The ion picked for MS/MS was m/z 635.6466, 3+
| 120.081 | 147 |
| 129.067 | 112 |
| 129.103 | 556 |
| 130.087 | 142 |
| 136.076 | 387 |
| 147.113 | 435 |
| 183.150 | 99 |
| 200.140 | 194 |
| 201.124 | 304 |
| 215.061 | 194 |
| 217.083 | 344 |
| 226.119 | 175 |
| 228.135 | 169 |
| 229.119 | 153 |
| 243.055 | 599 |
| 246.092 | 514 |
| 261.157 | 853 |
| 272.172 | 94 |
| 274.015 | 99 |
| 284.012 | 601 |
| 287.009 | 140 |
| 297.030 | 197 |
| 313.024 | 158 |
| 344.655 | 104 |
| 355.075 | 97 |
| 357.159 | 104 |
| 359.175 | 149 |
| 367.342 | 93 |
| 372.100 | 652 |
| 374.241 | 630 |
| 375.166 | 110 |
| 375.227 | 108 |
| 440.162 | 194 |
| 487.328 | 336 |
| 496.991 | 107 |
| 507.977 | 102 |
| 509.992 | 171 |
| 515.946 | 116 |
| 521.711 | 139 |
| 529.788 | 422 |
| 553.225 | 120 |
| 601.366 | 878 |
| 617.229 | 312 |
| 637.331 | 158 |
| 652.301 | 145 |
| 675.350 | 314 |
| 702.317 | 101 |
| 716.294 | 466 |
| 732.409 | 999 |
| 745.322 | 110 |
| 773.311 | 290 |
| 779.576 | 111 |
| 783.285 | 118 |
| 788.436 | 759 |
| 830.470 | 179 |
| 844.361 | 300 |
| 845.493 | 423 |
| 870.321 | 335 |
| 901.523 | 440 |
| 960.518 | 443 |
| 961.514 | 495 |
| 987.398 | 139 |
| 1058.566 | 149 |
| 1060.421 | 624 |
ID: AGPDM[Oxidation]EVGATDLMNILNK
Est. probability: 0.99
Could also be: none close
Modified residues: oxidation on M5; Chemical formula: C79H133N21O29S2; Monoisotopic mass: 1903.9019 Da; Mass error: +8.4 ppm; Intensity explained: 48%; Source protein: Calpain small subunit 2 (CAPNS2, Q96L46); Protein positions: 89-106
Annotated peaks: y6 732.409, y5 601.366, y2 261.157, y3 374.241, b11 1060.421, y1-H2O 129.103, y8 13C 961.514, b7 716.294, y8 960.518, y1 147.113, y7 845.493, y4 487.328, b6 617.229, b9 844.361, b8 773.311, b3 226.119, int VGA 228.135, int LMN 359.175, y1-NH3 130.087, b6-CH4SO 553.225, b2 129.067, a8 745.322

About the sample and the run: Species of origin: Homo sapiens. The peptide ions were fragmented by HCD.